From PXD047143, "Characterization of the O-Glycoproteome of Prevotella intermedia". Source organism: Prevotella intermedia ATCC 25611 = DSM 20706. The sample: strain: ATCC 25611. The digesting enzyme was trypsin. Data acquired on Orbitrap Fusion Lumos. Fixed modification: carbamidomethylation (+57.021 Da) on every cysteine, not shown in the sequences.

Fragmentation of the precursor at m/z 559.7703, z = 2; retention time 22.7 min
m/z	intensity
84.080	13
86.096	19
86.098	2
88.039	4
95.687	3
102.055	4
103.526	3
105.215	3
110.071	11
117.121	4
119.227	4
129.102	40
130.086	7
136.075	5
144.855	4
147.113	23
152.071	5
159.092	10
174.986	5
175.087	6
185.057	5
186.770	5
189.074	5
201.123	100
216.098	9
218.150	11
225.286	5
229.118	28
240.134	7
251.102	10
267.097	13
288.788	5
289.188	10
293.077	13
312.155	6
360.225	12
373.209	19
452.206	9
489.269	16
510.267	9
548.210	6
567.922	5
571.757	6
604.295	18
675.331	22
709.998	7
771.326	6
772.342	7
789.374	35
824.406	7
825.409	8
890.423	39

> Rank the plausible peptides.
DLTNADEAAAK, probability 99%

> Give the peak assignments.
| m/z | ion |
|---|---|
| 84.080 | K-NH3 immonium |
| 86.096 | L/I immonium |
| 88.039 | a1 |
| 102.055 | E immonium |
| 129.102 | y1-H2O |
| 130.086 | y1-NH3 |
| 147.113 | y1 |
| 201.123 | a2 |
| 216.098 | TN internal |
| 218.150 | y2 |
| 229.118 | b2 |
| 289.188 | y3 |
| 312.155 | b3-H2O |
| 360.225 | y4 |
| 489.269 | y5 |
| 604.295 | y6 |
| 675.331 | y7 |
| 772.342 | y8-NH3 |
| 789.374 | y8 |
| 890.423 | y9 |

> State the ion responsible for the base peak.
At m/z 201.123: a2, corresponding to the first 2 residues (DL), charge 1+, minus CO.

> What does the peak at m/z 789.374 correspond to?
The ion y8 accounts for m/z 789.374: the last 8 residues (NADEAAAK), charge 1+.